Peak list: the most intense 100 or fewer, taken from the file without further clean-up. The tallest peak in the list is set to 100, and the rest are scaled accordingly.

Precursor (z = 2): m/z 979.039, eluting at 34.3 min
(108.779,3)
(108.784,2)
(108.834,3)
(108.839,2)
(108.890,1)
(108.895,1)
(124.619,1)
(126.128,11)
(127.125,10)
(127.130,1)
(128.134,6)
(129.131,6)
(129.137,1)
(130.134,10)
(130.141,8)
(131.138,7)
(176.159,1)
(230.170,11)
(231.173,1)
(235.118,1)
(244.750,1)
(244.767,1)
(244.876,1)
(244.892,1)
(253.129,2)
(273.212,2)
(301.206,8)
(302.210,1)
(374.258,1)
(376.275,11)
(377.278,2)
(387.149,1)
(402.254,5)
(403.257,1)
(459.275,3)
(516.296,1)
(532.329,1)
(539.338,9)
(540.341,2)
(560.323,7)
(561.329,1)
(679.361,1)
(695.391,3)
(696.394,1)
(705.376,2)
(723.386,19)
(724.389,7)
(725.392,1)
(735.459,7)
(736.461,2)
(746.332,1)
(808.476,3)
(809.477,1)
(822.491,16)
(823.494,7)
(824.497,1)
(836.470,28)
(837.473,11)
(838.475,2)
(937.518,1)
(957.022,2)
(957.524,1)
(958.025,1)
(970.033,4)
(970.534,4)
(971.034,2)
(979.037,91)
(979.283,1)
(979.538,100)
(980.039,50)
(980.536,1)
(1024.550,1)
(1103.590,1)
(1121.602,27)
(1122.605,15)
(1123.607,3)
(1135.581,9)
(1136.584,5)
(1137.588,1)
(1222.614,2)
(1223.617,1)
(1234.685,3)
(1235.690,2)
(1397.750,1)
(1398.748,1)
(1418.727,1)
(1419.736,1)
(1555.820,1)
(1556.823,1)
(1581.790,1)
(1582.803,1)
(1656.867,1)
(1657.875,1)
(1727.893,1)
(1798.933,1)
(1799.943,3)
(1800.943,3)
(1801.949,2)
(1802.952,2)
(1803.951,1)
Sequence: [TMT6plex]-ATGTYIPSDSPVYK[TMT6plex]
Chance of being right: 0.99
Not ruled out: none close
Formula: C84[13C]8H143N17[15N]2O27 | Monoisotopic mass: 1956.0610 Da | Backbone bonds with an ion: 12 of 13 | Residues the ladder does not order: P11-V12
Assigned peaks:
mz,ion
126.128,reporter ion
127.125,reporter ion
127.130,reporter ion
128.134,reporter ion
129.131,reporter ion
129.137,reporter ion
130.134,reporter ion
130.141,reporter ion
131.138,reporter ion
230.170,cleaved tag
231.173,cleaved tag 13C
273.212,a1
301.206,b1
302.210,b1 13C
374.258,a2
376.275,y1
377.278,y1 13C
387.149,int. PSDS
402.254,b2
403.257,b2 13C
459.275,b3
532.329,a4
539.338,y2
540.341,y2 13C
560.323,b4
561.329,b4 13C
695.391,a5
696.394,a5 13C
705.376,b5-H2O
723.386,b5
724.389,b5 13C
725.392,b5 13C2
735.459,y4
736.461,y4 13C
808.476,a6
809.477,a6 13C
822.491,y5
823.494,y5 13C
824.497,y5 13C2
836.470,b6
837.473,b6 13C
838.475,b6 13C2
937.518,y6
970.033,p-H2O²⁺
970.534,p-H2O²⁺ 13C
971.034,p-H2O²⁺ 13C2
979.037,p²⁺
979.538,p²⁺ 13C
980.039,p²⁺ 13C2
980.536,p²⁺ 13C3
1024.550,y7
1103.590,y8-H2O
1121.602,y8
1122.605,y8 13C
1123.607,y8 13C2
1135.581,b9
1136.584,b9 13C
1137.588,b9 13C2
1222.614,b10
1223.617,b10 13C
1234.685,y9
1235.690,y9 13C
1397.750,y10
1398.748,y10 13C
1418.727,b12
1419.736,b12 13C
1555.820,y12
1556.823,y12 13C
1581.790,b13
1582.803,b13 13C
1656.867,y13
1657.875,y13 13C

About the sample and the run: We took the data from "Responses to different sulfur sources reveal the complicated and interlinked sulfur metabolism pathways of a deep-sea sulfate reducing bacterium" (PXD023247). Sample from Oceanidesulfovibrio marinus. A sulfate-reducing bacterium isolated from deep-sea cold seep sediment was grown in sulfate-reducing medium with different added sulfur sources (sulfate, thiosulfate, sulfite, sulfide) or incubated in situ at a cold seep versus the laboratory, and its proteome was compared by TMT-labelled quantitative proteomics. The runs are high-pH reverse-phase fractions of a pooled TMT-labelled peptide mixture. The sample: run type: fraction series; strain: CS1; material: cells. Peptides were generated by digestion with trypsin. Peptides were fragmented with HCD and the spectra were recorded on Q Exactive Plus.